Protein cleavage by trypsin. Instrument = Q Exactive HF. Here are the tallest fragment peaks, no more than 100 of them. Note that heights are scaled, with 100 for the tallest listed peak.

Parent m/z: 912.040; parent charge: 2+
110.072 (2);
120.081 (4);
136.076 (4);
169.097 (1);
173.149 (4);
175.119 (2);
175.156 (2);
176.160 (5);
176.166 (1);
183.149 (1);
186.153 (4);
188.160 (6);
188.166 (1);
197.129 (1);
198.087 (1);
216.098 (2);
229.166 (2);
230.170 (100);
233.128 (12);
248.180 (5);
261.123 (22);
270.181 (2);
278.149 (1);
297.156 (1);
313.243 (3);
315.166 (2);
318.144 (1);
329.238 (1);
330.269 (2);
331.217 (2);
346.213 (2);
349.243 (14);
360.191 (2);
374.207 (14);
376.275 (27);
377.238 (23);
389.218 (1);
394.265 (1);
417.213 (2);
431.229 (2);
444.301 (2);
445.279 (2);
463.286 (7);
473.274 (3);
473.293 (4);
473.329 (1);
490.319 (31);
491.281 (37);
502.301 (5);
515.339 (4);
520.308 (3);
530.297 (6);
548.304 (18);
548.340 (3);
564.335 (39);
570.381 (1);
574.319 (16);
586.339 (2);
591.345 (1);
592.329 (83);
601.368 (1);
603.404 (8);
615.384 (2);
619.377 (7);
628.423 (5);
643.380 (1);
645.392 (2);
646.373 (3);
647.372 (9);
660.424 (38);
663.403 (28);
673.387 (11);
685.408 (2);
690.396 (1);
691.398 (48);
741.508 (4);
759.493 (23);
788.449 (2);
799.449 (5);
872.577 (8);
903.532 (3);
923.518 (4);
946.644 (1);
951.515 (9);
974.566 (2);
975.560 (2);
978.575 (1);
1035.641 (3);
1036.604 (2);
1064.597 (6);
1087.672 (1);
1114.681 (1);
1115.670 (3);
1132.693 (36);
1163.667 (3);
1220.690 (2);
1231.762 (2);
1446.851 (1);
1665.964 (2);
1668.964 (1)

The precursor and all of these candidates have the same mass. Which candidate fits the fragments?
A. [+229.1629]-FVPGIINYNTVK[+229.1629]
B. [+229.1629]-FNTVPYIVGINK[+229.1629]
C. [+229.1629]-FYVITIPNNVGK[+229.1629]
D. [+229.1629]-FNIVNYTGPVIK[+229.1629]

[+229.1629]-FNTVPYIVGINK[+229.1629], listed as B.

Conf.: 0.99
Peak assignments: 120.081 (imm. F); 136.076 (imm. Y); 197.129 (int VP); 198.087 (int NT-H2O); 216.098 (int NT); 230.170 (tag ion); 233.128 (int PY-CO); 261.123 (int PY); 270.181 (int IVG); 297.156 (int NTV-H2O); 315.166 (int NTV); 349.243 (a1); 360.191 (int VPY); 374.207 (int PYI); 376.275 (y1); 377.238 (b1); 463.286 (a2); 473.274 (b2-H2O); 473.293 (y2-NH3); 490.319 (y2); 491.281 (b2); 530.297 (int PYIVG); 564.335 (a3); 574.319 (b3-H2O); 592.329 (b3); 603.404 (y3); 643.380 (int PYIVGI); 660.424 (y4); 663.403 (a4); 673.387 (b4-H2O); 691.398 (b4); 759.493 (y5); 788.449 (b5); 872.577 (y6); 903.532 (prec-NH3(2+)); 923.518 (a6); 951.515 (b6); 1035.641 (y7); 1036.604 (a7); 1064.597 (b7); 1115.670 (y8-NH3); 1132.693 (y8); 1163.667 (b8); 1220.690 (b9); 1231.762 (y9); 1446.851 (y11)